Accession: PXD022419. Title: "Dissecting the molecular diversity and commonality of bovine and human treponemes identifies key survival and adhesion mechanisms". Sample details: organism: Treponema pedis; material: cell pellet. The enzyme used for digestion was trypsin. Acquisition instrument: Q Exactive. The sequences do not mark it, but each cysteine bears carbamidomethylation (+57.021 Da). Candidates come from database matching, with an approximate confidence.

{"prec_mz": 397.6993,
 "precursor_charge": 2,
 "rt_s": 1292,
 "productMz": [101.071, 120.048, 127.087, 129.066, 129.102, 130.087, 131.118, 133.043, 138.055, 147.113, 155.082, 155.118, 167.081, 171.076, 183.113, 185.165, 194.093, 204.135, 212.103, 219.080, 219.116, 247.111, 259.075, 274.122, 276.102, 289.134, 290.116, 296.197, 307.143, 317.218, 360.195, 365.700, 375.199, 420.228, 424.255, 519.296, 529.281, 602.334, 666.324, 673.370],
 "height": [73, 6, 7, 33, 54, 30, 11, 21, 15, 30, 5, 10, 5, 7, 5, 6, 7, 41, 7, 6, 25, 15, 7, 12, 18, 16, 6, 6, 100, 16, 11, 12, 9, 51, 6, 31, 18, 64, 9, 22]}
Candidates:
1. GAM[Oxidation]VLCK (confidence 0.99)
Elemental formula: C32H59N9O10S2 | Monoisotopic mass: 793.3826 Da | Bond coverage: 5 of 6 | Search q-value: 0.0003 | Protein: Serine hydroxymethyltransferase (glyA, S6A353) | Residues: 301-307 | Stretches of unproven order: G1-A2
Matched peaks:
y2: 307.143
a2: 101.071
y5-CH4SO: 602.334
y1-H2O: 129.102
y3: 420.228
b2: 129.066
y4: 519.296
y1: 147.113
y1-NH3: 130.087
M[Oxidation]V-CO internal: 219.116
y6-CH4SO: 673.370
C(cam) immonium: 133.043
b3: 276.102
y2-H2O: 289.134
M[Oxidation]V internal: 247.111
LC internal: 274.122
precursor-CH4SO(2+): 365.700
M[Oxidation]VL internal: 360.195
b3-CH4SO: 212.103
b5-CH4SO: 424.255
AM[Oxidation] internal: 219.080
y2-NH3: 290.116